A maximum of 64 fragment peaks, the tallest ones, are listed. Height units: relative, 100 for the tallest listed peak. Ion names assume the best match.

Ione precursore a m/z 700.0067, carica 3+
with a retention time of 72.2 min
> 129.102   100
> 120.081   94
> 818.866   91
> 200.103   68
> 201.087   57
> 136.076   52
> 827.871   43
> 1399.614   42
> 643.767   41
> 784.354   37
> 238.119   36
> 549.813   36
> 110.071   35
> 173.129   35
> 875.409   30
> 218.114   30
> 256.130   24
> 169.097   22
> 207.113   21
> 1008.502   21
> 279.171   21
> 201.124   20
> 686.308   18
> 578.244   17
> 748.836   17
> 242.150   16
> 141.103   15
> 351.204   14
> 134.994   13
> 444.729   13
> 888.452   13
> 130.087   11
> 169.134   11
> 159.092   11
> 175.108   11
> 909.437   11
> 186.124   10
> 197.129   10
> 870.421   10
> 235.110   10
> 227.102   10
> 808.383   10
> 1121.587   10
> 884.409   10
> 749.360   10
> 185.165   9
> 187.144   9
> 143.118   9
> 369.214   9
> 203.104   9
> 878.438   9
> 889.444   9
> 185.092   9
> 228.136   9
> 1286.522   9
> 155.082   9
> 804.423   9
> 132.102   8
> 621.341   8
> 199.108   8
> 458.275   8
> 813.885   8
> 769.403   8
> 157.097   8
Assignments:
| m/z | ion |
|---|---|
| 110.071 | immonium H |
| 120.081 | immonium F |
| 136.076 | immonium Y |
| 141.103 | PA-CO internal |
| 169.097 | PA internal |
| 173.129 | SL-CO internal |
| 200.103 | y2-H2O |
| 201.087 | y2-NH3 |
| 201.124 | SL internal |
| 207.113 | a2 |
| 218.114 | y2 |
| 235.110 | b2 |
| 238.119 | PAS-H2O internal |
| 242.150 | IQ internal |
| 256.130 | PAS internal |
| 369.214 | LPAS internal |
| 578.244 | b9^2+ |
| 643.767 | b10^2+ |
| 748.836 | b12^2+ |
| 784.354 | b13^2+ |
| 818.866 | b14-H2O^2+ |
| 827.871 | b14^2+ |
| 875.409 | b15-H2O^2+ |
| 884.409 | b15^2+ |
| 1286.522 | b10 |
| 1399.614 | b11 |
Likeliest peptide: SFYDGYRHEMLPASLIQA 0.99
Explained intensity: 63% | Backbone bonds with an ion: 9 of 17 | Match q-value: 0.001 | Protein match: 6-phosphogluconate dehydrogenase, decarboxylating (PGD, P52209) | Protein positions: 428-445 | Organism: Homo sapiens | Measured neutral mass: 2096.998 Da | Stretches of unproven order: S1-F2, Y3-E9, Q17-A18

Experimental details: Species in the dataset: Escherichia coli and Homo sapiens. No protease digestion was performed before the peptides were measured. Peptides were fragmented with HCD and the spectra were recorded on Orbitrap Exploris 480.